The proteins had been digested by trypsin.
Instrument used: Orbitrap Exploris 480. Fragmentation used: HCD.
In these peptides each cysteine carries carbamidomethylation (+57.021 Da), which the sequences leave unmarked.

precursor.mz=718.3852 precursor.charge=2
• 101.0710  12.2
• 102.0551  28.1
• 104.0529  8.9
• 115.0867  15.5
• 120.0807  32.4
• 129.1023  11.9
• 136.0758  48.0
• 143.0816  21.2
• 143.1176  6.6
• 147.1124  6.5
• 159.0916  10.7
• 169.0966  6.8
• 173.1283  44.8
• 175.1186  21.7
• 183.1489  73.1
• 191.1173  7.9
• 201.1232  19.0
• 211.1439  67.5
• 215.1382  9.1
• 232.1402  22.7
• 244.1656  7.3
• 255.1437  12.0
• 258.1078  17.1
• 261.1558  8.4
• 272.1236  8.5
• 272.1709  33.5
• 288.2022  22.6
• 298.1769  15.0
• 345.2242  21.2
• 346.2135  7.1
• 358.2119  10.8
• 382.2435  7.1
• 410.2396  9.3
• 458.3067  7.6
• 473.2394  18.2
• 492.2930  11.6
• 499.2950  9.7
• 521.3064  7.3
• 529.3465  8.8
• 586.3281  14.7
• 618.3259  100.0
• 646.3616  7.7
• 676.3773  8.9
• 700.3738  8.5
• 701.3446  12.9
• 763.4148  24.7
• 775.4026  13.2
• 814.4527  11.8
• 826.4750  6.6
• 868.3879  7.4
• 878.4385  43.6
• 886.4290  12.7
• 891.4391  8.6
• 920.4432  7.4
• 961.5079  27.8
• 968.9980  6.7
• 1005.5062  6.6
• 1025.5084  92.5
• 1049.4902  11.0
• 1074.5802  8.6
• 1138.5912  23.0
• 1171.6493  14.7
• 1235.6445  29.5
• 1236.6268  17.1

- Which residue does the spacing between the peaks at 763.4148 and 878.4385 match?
  Measured gap 115.0237 versus residue mass 115.0269: a match to aspartate (D).

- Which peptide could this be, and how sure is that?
  SLPLFDSM[Oxidation]AILGR
Posterior probability: 0.99
Lower-ranked matches: none in contention

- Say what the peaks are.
  - imm. M, 104.0529
- imm. F, 120.0807
- a2, 173.1283
- y1, 175.1186
- int. LP-CO, 183.1489
- b2, 201.1232
- int. LP, 211.1439
- y2, 232.1402
- b3, 298.1769
- y3, 345.2242
- int. PLF, 358.2119
- y4, 458.3067
- int. PLFD, 473.2394
- y5, 529.3465
- y11-CH4SO(2+), 586.3281
- y11(2+), 618.3259
- y6, 676.3773
- y7, 763.4148
- y8, 878.4385
- y9-CH4SO, 961.5079
- y9, 1025.5084
- y10, 1138.5912
- y11-CH4SO, 1171.6493
- y11, 1235.6445